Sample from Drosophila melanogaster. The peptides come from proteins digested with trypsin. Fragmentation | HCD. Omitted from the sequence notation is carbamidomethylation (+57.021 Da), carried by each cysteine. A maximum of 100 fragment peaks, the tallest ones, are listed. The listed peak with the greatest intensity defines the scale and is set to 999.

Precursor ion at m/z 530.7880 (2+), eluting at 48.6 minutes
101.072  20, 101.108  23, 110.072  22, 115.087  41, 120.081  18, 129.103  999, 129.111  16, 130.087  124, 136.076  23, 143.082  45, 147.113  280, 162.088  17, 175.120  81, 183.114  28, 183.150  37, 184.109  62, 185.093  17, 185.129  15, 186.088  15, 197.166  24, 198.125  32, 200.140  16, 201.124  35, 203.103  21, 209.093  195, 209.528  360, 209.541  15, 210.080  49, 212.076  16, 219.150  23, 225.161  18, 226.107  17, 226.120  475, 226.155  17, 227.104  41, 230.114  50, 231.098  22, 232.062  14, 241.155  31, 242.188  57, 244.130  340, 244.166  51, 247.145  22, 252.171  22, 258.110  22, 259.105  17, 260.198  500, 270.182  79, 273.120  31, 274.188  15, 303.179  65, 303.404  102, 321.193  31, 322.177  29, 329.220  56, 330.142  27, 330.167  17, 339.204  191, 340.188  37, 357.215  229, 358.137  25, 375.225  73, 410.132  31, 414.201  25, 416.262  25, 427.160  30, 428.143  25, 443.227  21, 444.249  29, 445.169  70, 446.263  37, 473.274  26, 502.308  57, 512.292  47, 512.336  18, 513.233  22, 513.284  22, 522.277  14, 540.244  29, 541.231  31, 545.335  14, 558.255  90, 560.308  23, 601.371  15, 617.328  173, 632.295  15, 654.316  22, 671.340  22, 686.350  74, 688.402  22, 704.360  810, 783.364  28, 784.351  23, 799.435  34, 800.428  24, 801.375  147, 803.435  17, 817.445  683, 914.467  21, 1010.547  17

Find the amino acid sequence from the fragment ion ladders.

The precursor at m/z 530.7880 with charge 2+ has a neutral mass of 1059.561 Da.

Start at 19.018 (water plus a proton) and follow the y series from the C-terminus:
y1 147.113: +128.095 = K
y2 260.198: +113.085 = L/I
y3 375.225: +115.027 = D
y4 446.263: +71.038 = A
y5 560.308: +114.045 = N
y6 617.328: +57.020 = G
y7 704.360: +87.032 = S
y8 817.445: +113.085 = L/I
From the final y ion to the full peptide (MH+): 243.12 = maybe D + K, or R + S; order not shown

b series (read from the N-terminus; start 1.007, a proton):
b2 244.130: +243.123 = maybe D + K, or R + S; order not shown
b3 357.215: +113.085 = L/I
b4 444.249: +87.034 = S
b ion 686.350: +242.101 = maybe N + Q; order not shown
b ion 801.375: +115.025 = D
b ion 914.467: +113.092 = L/I
Last b -> MH+ - H2O (whole peptide): 128.09 = K

Sequence with mass gaps: <gap 243.123>LSGNADLK. L is written for L/I.

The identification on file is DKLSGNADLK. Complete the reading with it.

243.123: DK, 243.122 by calculation
Total: 1059.556 Da calculated, 1059.561 Da from the precursor.

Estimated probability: 0.99
Interpreted peaks: y1-H2O (129.103), y7 (704.360), y8 (817.445), y2 (260.198), b2-H2O (226.120), b2 (244.130), y1 (147.113), b3 (357.215), b3-H2O (339.204), y6 (617.328), b8 (801.375), y1-NH3 (130.087), b7 (686.350), y3 (375.225), y2-H2O (242.188), a3 (329.220), b2-NH3 (227.104), b3-NH3 (340.188), y4 (446.263), int. LS (201.124), y8-H2O (799.435), b4 (444.249), b8-H2O (783.364), int. LS-H2O (183.114), int. SGNA (330.142), y9++ (473.274), int. NADL (414.201), int. GNAD (358.137), imm(K) (101.108), y5 (560.308), b8-NH3 (784.351), b9 (914.467), int. SGN (259.105), int. NA (186.088), precursor-NH3++ (522.277)